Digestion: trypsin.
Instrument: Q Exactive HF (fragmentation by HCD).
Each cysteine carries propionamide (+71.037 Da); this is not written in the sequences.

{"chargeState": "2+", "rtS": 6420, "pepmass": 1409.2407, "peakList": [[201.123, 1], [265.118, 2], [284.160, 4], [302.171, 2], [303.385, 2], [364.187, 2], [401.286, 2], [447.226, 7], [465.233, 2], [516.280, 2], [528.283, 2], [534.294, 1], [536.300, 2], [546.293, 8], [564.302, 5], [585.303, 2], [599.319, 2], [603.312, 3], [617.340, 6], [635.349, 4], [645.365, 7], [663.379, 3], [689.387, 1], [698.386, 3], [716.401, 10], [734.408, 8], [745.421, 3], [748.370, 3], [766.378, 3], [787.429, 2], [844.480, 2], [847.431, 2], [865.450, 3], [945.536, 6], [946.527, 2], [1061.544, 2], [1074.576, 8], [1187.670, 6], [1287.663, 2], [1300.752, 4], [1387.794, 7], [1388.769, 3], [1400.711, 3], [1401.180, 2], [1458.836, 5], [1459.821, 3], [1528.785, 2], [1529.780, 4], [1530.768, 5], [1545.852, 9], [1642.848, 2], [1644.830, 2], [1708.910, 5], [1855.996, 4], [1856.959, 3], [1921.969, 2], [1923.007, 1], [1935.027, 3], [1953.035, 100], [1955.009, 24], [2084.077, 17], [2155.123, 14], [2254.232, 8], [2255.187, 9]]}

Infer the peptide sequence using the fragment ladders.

The neutral mass calculated from the precursor m/z 1409.2407 and charge 2+ is 2816.467 Da.

y-ion ladder, read starting at the C-terminus, from H2O plus a proton (19.018):
y? 401.286: +382.268 = a gap that this step does not resolve
y? 745.421: +344.135 = a gap that this step does not resolve
y? 844.480: +99.059 = V
y? 945.536: +101.056 = T
y? 1074.576: +129.040 = E
y? 1187.670: +113.094 = L/I
y? 1300.752: +113.082 = L/I
y? 1387.794: +87.042 = S
y? 1458.836: +71.042 = A
y? 1545.852: +87.016 = S
y? 1708.910: +163.058 = Y
y? 1855.996: +147.086 = F
y? 1953.035: +97.039 = P
y? 2084.077: +131.042 = M
y? 2155.123: +71.046 = A
Final y -> MH+: 662.35 = a gap that this step does not resolve

b fragments, read from the N-terminus, starting with one proton (1.007):
b2 201.123: +200.116 = maybe L/I + S, or T + V; order not shown
b3 302.171: +101.048 = T
b4 465.233: +163.062 = Y
b5 564.302: +99.069 = V
b6 663.379: +99.077 = V
b7 734.408: +71.029 = A
b8 865.450: +131.042 = M

Putting the steps together: [200.116]TYVVAMPFYSASLLETV[344.135][382.268]. This is not a full sequence. Mass does not tell L from I, so L stands for either.

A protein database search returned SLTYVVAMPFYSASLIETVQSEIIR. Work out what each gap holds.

Gap 200.116 -> SL (200.116)
Gap 344.135 -> QSE (344.133)
Gap 382.268 -> IIR (382.269)
Total: 2816.467 Da calculated, 2816.467 Da from the precursor.

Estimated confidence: near certain, 99%
Labelled peaks: y3 401.286, y6 745.421, y7 844.480, y8 945.536, y9 1074.576, y10 1187.670, y11 1300.752, y12 1387.794, y13 1458.836, y14 1545.852, y15 1708.910, y16 1855.996, y17 1953.035, y18 2084.077, y19 2155.123, b2 201.123, b3 302.171, b4 465.233, b5 564.302, b6 663.379, b7 734.408, b8 865.450, y17-18 1935.027, b3-18 284.160, b4-18 447.226, b5-18 546.293, b6-18 645.365, b7-18 716.401, b8-18 847.431, parent-17^2 1400.711, internal TY 265.118, internal TYV 364.187